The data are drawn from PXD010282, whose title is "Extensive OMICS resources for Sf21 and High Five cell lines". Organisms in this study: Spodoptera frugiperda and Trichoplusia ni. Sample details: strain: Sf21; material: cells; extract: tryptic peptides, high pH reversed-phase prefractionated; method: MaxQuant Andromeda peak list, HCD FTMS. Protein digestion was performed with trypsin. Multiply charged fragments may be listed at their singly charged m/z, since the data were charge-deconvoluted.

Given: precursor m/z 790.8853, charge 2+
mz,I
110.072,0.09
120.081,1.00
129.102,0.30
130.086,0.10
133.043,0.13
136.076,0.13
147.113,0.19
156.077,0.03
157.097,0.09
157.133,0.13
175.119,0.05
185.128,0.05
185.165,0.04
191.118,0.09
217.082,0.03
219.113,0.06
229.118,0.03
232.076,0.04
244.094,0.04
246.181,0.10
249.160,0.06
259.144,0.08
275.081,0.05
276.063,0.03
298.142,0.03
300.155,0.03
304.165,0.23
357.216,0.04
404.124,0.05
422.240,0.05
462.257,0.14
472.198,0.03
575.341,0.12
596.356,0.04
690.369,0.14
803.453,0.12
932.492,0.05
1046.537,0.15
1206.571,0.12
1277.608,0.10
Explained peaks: 147.113 y1 +K, 246.181 y2 +V, 462.257 y4 +SE, 575.341 y5 +L, 690.369 y6 +D, 803.453 y7 +L, 932.492 y8 +E, 1046.537 y9 +N, 1206.571 y10 +C[+57.0215], 1277.608 y11 +A, 157.097 b2 +GV, 304.165 b3 +F, 130.086 y1-NH3, 357.216 y3-H2O, 129.102 a2, 191.118 internal FA-CO, 217.082 internal SE, 219.113 internal FA, 229.118 internal LD, 232.076 internal AC[+57.0215], 244.094 internal NE, 275.081 internal C[+57.0215]N, 404.124 internal C[+57.0215]NE, 120.081 imm. F, 133.043 imm. C(cam)
Match: GVFAC[+57.0215]NELDLSEVK (confidence 99%)
Modifications: carbamidomethylation on C5 | Elemental formula: C68H109N17O24S | Theoretical neutral mass: 1579.7552 Da | Precursor error: +0.5 ppm | Matched intensity: 80% | Precursor neutral mass: 1579.756 Da | Residues whose order the peaks leave open: G1-V2, S11-E12